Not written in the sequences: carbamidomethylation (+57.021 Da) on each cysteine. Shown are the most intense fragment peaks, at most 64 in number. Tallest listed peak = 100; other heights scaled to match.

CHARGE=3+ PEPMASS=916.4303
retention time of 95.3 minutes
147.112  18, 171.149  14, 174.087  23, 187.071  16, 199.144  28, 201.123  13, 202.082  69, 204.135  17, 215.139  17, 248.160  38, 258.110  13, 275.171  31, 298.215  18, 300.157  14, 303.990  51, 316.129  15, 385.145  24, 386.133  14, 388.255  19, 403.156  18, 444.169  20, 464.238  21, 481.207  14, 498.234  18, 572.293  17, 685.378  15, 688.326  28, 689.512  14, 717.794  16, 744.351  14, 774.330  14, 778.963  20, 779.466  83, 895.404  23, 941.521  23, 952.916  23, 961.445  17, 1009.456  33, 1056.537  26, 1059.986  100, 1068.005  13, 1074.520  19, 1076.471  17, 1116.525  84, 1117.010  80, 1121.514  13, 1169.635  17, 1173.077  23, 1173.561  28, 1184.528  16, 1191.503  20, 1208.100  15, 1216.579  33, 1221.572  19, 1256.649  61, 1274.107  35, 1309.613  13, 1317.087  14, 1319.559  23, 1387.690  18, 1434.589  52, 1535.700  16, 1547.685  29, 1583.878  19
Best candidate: NSNSLLTLDELIDQDDCISHSETK (confident)
Modified residues: only the fixed ones; Formula: C112H183N31O47S; Calculated monoisotopic mass: 2746.2603 Da; Intensity explained: 49%; Bonds covered: 18 of 23; Observed mass: 2746.269 Da
Annotation:
  147.112 y1
  248.160 y2
  464.238 y4
  688.326 y6
  961.445 y8
  1076.471 y9
  1191.503 y10
  1319.559 y11
  1434.589 y12
  717.794 y12++
  1547.685 y13
  774.330 y13++
  895.404 y15++
  952.916 y16++
  1009.456 y17++
  1059.986 y18++
  1116.525 y19++
  1173.077 y20++
  1216.579 y21++
  202.082 b2
  316.129 b3
  403.156 b4
  385.145 b4-H2O
  386.133 b4-NH3
  498.234 b5-H2O
  174.087 a2
  201.123 int(SL)
  215.139 int(LT)

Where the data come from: Source organism: Bos taurus. Sample details: material: testes parenchyma. Cleavage enzyme: trypsin. Note that the data were acquired on Q Exactive with HCD fragmentation.